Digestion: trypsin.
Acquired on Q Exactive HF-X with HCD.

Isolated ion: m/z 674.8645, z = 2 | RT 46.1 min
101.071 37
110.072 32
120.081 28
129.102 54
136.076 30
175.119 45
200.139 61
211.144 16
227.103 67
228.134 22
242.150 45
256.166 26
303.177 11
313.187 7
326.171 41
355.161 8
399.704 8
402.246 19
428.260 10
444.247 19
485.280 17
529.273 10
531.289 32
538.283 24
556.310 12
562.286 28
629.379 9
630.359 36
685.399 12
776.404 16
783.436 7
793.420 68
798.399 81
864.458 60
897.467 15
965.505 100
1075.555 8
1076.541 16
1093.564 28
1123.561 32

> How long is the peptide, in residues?
The peptide is 12 residues long.

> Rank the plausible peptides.
AALQTAYVEVQR [0.99]

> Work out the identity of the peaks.
  175.119 y1
  303.177 y2
  402.246 y3
  531.289 y4
  630.359 y5
  793.420 y6
  864.458 y7
  965.505 y8
  1093.564 y9
  256.166 b3
  556.310 b6
  1075.555 y9-H2O
  1076.541 y9-NH3
  538.283 y9-H2O++
  200.139 internal VQ-CO
  228.134 internal VQ
  242.150 internal LQ
  313.187 internal ALQ
  101.071 immonium Q
  136.076 immonium Y

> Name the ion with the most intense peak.
Peak at m/z 965.505, assigned y8: the last 8 residues (TAYVEVQR), charge 1+.

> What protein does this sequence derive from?
Zinc finger protein 106 (Znf106, O88466), residues 1094 to 1105 (not unique: other genes encoding it, 1).

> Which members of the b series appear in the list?
b3 and b6.

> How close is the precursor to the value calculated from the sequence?
The m/z should be 674.8646 in theory, so the error is -0.2 ppm.